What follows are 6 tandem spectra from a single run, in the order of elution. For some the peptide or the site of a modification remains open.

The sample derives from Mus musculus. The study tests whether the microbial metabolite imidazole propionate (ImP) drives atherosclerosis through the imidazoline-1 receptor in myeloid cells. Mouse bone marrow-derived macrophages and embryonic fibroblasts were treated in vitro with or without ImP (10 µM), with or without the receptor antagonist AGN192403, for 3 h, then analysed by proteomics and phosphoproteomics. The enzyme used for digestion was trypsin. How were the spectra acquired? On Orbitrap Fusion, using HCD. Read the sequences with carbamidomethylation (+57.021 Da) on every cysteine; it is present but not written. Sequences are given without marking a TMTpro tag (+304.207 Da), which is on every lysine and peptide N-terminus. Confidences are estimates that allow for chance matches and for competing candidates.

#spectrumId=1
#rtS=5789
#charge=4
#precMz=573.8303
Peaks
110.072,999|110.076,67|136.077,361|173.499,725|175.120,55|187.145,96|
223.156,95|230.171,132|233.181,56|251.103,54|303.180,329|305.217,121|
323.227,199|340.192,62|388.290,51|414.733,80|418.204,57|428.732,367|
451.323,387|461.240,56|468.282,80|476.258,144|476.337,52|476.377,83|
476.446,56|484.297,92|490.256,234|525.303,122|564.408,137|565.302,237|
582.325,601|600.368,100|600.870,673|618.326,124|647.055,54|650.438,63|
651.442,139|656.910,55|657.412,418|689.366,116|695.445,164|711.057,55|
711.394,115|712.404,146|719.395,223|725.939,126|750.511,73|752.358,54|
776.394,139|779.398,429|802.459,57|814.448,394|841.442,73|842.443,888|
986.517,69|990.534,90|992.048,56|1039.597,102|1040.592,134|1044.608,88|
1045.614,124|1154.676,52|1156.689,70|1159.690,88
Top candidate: unidentified
Neutral mass: 2291.292 Da

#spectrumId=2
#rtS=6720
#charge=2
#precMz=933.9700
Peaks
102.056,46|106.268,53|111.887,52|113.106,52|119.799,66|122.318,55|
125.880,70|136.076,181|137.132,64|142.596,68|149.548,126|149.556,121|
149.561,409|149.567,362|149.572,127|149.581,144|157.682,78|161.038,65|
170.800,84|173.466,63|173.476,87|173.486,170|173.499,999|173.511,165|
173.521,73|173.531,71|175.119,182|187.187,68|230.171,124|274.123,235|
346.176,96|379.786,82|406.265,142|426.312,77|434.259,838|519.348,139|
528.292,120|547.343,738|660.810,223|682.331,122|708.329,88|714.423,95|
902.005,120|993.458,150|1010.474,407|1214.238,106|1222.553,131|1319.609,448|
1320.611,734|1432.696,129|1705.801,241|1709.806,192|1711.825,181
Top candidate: none found
Neutral mass: 1865.925 Da
Several fragments fit a peptide of similar m/z: ELPPDQAEYCIAR (2+), giving y1 175.119, b2 547.343, y5 682.331, y8 1010.474, y10 1222.553, y11 1319.609, y12 1432.696

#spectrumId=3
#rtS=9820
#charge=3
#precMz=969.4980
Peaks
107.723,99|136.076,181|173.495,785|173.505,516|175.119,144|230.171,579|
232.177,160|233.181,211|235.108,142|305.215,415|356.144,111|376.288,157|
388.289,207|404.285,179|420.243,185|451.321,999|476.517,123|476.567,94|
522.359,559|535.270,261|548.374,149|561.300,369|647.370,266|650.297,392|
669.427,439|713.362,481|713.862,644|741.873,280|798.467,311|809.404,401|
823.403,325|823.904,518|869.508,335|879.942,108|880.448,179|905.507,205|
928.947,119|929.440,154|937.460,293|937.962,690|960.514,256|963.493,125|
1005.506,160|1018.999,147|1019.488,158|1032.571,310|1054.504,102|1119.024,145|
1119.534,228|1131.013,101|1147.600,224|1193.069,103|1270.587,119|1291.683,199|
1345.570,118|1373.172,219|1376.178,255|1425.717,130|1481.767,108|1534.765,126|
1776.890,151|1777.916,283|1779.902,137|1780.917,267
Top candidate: QVYRLCHPCQIDYDFVGK
Probability correct: 0.30
Neutral mass: 2905.472 Da
Fragment matches:
136.076  imm(Y)
451.321  y1
823.403  y11++
823.904  b10++
869.508  y5
880.448  b11++
928.947  b12-H2O++
929.440  b12-NH3++
937.962  b12++
963.493  p-H2O+++
1019.488  b13++
1032.571  y6
1147.600  y7

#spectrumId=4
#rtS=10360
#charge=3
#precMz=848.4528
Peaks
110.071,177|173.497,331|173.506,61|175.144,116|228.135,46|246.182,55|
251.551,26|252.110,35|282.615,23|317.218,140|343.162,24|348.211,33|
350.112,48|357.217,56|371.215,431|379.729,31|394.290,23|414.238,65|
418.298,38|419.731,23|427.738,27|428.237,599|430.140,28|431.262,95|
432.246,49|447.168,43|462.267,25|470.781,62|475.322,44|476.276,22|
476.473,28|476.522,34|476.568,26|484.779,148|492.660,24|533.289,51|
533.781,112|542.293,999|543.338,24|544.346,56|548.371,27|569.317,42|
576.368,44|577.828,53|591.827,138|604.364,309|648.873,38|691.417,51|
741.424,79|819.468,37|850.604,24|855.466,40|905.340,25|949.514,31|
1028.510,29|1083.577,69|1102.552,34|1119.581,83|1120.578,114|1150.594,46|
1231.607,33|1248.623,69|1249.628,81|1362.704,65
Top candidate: no reliable match
Neutral mass: 2542.337 Da

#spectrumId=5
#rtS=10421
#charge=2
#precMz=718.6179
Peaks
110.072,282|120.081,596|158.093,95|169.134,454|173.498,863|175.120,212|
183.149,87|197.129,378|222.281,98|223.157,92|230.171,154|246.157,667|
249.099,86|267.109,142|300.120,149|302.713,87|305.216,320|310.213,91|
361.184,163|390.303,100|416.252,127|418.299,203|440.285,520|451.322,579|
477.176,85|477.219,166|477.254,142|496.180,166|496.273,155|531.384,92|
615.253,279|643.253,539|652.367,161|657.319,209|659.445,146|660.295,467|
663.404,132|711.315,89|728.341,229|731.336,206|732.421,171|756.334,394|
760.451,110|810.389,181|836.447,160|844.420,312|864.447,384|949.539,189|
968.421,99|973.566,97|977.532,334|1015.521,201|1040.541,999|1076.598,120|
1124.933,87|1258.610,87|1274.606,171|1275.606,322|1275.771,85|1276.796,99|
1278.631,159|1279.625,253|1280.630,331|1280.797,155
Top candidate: no reliable match
Neutral mass: 1435.221 Da

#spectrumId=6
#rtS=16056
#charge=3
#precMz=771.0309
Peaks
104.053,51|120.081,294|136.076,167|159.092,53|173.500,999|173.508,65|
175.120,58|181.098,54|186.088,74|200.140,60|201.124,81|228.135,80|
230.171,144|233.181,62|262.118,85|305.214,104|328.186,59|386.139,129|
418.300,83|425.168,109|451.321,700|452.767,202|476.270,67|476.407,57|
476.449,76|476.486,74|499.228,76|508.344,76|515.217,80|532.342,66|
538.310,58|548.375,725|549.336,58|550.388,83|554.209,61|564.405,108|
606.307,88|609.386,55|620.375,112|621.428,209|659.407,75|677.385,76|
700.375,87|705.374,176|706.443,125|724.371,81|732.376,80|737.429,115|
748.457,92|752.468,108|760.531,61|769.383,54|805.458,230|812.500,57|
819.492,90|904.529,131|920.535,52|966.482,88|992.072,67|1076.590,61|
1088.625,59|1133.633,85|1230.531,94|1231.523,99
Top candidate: no confident match
Neutral mass: 2310.071 Da